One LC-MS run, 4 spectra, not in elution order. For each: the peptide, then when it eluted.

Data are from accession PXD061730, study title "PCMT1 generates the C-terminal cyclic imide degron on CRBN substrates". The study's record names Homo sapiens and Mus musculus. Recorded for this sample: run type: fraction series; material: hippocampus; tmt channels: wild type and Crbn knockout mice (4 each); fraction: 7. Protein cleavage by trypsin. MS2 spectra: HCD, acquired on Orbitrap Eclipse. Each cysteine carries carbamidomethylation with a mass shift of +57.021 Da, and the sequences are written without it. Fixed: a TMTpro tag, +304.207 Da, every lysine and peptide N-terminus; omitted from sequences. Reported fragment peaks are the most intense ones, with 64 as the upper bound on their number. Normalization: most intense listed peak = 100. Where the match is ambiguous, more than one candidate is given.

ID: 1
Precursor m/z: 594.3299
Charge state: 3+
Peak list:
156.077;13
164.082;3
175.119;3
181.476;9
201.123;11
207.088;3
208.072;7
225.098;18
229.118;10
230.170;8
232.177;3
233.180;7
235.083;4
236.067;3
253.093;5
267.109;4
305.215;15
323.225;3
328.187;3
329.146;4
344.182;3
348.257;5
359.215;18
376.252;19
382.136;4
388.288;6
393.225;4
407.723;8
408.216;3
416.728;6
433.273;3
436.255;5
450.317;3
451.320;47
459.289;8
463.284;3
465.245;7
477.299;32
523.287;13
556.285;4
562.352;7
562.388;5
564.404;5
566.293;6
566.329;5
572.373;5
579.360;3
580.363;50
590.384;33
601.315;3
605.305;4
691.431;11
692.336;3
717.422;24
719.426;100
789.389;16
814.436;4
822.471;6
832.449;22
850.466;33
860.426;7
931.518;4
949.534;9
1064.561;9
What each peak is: [(719.426, "b4"), (580.363, "y2"), (451.320, "y1"), (850.466, "b5"), (590.384, "b3"), (477.299, "b2"), (717.422, "y3"), (832.449, "y4"), (376.252, "b1"), (359.215, "y3²⁺"), (225.098, "int. N(deam)H-CO"), (305.215, "cleaved tag"), (691.431, "a4"), (1064.561, "b7"), (949.534, "b6"), (407.723, "y4-H2O²⁺"), (459.289, "b2-H2O"), (562.352, "y2-H2O"), (822.471, "a5"), (416.728, "y4²⁺"), (562.388, "a3"), (572.373, "b3-H2O"), (253.093, "int. N(deam)H"), (348.257, "a1"), (267.109, "int. HE"), (814.436, "y4-H2O"), (382.136, "int. N(deam)HE"), (931.518, "y5"), (344.182, "int. TLE"), (601.315, "b8²⁺"), (408.216, "y4-NH3²⁺")]
Potential peptides:
1. ATLEMVN(deam)HEK, probability 99%
Retention time: 86.2 min

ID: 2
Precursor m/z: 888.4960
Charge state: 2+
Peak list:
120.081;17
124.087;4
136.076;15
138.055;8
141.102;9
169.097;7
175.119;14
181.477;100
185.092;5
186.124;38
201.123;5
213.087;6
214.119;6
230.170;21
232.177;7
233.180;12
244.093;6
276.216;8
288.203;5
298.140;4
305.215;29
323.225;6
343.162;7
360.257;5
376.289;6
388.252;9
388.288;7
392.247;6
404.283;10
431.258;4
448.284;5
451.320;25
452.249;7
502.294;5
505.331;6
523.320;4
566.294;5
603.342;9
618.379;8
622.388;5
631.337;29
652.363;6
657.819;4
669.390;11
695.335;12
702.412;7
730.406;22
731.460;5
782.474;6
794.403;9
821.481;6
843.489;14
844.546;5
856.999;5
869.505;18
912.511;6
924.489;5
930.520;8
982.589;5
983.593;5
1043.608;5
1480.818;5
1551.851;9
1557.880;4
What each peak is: [(631.337, "b3-CH4SO"), (305.215, "cleaved tag"), (451.320, "y1"), (730.406, "b4-CH4SO"), (869.505, "y4"), (843.489, "b5-CH4SO"), (695.335, "b3"), (669.390, "y2"), (794.403, "b4"), (930.520, "b6-CH4SO"), (452.249, "b1"), (652.363, "y2-NH3"), (782.474, "y3"), (502.294, "b2-CH4SO"), (983.593, "y5+i"), (1043.608, "b7-CH4SO"), (566.294, "b2"), (982.589, "y5")]
Potential peptides:
1. M(ox)NEVISLW(diox)K, probability 90%
Retention time: 122.6 min

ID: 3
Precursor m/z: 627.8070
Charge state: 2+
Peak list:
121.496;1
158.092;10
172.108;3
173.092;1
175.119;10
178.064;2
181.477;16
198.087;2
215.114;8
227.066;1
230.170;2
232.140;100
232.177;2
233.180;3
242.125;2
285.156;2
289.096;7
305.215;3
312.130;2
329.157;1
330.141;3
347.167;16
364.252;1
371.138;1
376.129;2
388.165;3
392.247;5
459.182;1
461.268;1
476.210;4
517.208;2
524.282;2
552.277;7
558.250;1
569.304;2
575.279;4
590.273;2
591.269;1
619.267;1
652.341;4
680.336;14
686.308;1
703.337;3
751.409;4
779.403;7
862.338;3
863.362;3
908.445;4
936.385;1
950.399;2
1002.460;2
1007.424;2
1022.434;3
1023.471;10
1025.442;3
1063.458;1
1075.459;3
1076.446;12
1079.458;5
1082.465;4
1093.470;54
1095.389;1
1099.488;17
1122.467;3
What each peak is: [(232.140, "y2"), (347.167, "y3"), (680.336, "b3"), (175.119, "y1"), (158.092, "y1-NH3"), (1023.471, "b6"), (215.114, "y2-NH3"), (552.277, "b2"), (779.403, "b4"), (289.096, "int. CQ"), (392.247, "b1"), (652.341, "a3"), (908.445, "b5"), (751.409, "a4"), (575.279, "y5"), (476.210, "y4"), (703.337, "y6"), (305.215, "cleaved tag"), (863.362, "y7"), (330.141, "y3-NH3"), (388.165, "int. CQV"), (517.208, "int. CQVE"), (524.282, "a2"), (364.252, "a1"), (459.182, "y4-NH3"), (686.308, "y6-NH3"), (558.250, "y5-NH3"), (329.157, "y3-H2O")]
Potential peptides:
1. SCQVEN(deam)GR, probability 99%
Retention time: 38.0 min

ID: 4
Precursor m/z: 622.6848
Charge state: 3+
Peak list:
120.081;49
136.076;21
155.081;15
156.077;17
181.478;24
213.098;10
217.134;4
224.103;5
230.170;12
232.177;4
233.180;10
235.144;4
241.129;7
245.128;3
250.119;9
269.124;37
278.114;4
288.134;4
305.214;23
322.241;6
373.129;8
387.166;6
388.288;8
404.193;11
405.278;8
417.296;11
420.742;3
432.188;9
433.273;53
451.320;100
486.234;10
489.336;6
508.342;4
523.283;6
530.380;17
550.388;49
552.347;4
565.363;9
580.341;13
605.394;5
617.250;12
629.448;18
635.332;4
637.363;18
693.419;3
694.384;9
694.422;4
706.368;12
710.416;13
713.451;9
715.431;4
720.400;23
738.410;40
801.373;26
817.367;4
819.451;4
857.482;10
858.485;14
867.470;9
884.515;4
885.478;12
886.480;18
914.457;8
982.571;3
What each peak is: [(451.320, "y1"), (433.273, "b1"), (120.081, "Imm-F"), (550.388, "y2"), (738.410, "b4"), (269.124, "int. PGN"), (305.214, "cleaved tag"), (720.400, "b4-H2O"), (136.076, "Imm-Y"), (637.363, "b3"), (155.081, "int. PG"), (580.341, "b2"), (710.416, "a4"), (885.478, "b5"), (857.482, "a5"), (432.188, "int. PGNY"), (713.451, "y3"), (867.470, "b5-H2O"), (250.119, "int. NY-CO"), (405.278, "a1"), (552.347, "a2"), (217.134, "int. FP-CO"), (884.515, "y5"), (278.114, "int. NY"), (245.128, "int. FP")]
Potential peptides:
1. QFGTFPGNYVK, probability 99%
Retention time: 116.0 min